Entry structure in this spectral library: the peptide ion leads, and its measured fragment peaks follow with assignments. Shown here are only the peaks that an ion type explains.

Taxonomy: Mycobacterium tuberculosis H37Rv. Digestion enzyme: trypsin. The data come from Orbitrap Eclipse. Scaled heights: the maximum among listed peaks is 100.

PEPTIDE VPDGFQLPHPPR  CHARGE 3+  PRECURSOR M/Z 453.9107
110.07 <40> immonium H
120.08 <41> immonium F
169.13 <19> a2
175.12 <48> y1
197.13 <28> b2
369.23 <63> y3
420.89 <35> y11^3
524.79 <18> y9^2
582.30 <26> y10^2
603.34 <100> y5
716.42 <23> y6
Est. probability: 99%

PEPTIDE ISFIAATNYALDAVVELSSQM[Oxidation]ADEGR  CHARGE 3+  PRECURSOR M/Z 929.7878
120.08 <45> immonium F
136.08 <19> immonium Y
201.12 <25> b2
229.12 <31> internal LD
232.14 <38> y2
330.18 <72> b3-18
348.19 <30> b3
361.18 <42> y3
419.23 <19> internal SFIA
461.27 <20> b4
476.21 <28> y4
547.25 <32> y5
603.35 <25> b6
694.29 <33> y6
818.44 <18> b8
822.35 <26> y7
845.38 <42> y8-64
909.38 <71> y8
932.41 <78> y9-64
996.41 <100> y9
1045.49 <20> y10-64
1046.50 <20> y10-64+i
1052.55 <24> b10
1109.49 <54> y10
1174.53 <36> y11-64
1238.54 <63> y11
1273.60 <25> y12-64
1333.69 <18> b13-18
1337.60 <36> y12
Est. probability: 99%